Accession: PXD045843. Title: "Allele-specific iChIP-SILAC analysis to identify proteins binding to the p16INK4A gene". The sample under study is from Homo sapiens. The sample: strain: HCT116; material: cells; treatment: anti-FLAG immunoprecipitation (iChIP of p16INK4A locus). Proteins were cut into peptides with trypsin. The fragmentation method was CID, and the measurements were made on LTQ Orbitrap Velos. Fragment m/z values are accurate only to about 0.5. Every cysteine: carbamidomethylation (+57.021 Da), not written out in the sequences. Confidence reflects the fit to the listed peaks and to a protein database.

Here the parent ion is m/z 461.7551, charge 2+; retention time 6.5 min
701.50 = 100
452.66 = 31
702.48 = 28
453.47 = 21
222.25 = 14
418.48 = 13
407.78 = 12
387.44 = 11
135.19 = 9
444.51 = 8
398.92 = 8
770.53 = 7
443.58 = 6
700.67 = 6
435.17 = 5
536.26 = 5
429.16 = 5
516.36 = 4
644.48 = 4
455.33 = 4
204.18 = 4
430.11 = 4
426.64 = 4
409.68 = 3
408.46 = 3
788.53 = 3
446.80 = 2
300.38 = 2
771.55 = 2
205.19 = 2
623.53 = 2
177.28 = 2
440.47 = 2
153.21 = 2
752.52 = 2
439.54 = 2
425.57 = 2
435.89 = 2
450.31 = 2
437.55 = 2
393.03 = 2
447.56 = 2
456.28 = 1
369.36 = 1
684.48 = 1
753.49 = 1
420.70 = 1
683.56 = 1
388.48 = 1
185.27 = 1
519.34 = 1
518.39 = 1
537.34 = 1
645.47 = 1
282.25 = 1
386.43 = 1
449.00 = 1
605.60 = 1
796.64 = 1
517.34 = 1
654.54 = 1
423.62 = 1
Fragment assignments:
  300.38 y2+
  387.44 y3+
  516.36 y4+
  644.48 y5+
  701.50 y6+
  418.48 y7++
  222.25 b2+
  536.26 b5+
  770.53 b7+
  135.19 y1-H2O+
  204.18 b2-H2O+
  452.66 precursor-H2O++
  388.48 y3+ iso1
  517.34 y4+ iso1
  537.34 b5+ iso1
  645.47 y5+ iso1
  702.48 y6+ iso1
  771.55 b7+ iso1
ID: SK[+6.0201]GQESFK[+6.0201]
ID confidence: 0.99
PTMs: a heavy SILAC label on K2 and a heavy SILAC label on K8; Matched intensity: 64%; Backbone bonds with an ion: 7 of 7; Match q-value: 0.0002; Source protein: Nucleophosmin (NPM1, P06748); Location: 222-229; Precursor neutral mass: 921.496 Da